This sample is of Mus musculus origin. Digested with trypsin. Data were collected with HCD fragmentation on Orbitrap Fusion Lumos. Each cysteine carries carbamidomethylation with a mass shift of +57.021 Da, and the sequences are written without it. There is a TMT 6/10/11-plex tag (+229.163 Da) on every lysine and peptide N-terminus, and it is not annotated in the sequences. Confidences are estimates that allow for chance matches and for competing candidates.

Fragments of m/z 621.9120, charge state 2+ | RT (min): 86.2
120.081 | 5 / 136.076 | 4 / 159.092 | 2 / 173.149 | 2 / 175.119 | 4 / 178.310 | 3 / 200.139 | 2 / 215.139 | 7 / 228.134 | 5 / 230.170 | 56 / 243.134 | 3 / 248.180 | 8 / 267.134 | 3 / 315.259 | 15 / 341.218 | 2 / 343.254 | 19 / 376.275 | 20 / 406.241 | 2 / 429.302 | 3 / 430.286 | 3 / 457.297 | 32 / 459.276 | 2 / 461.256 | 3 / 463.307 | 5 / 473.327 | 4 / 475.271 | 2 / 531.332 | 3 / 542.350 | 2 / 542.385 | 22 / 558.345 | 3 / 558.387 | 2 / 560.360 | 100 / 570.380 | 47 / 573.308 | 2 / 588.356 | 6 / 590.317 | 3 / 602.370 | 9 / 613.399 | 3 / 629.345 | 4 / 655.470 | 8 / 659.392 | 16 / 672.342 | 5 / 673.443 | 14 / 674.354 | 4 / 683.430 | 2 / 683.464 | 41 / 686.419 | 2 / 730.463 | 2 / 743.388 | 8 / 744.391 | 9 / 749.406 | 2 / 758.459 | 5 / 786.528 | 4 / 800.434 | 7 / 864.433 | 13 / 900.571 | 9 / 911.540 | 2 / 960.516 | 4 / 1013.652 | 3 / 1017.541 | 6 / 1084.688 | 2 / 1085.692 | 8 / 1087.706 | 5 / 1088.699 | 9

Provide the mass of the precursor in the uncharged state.
1241.809 Da, obtained as 2 × (m/z − 1.00728).

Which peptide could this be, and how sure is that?
1) INLIPSK, probability 99%

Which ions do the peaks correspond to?
y1 (376.275), y2 (463.307), y3 (560.360), y4 (673.443), y5 (786.528), y6 (900.571), b1 (343.254), b2 (457.297), b3 (570.380), b4 (683.464), y3-H2O (542.350), a1 (315.259), a2 (429.302), a3 (542.385), a4 (655.470), prec-NH3²⁺ (613.399), int NL-CO (200.139), int NL (228.134), int NLI (341.218), intact tag (230.170)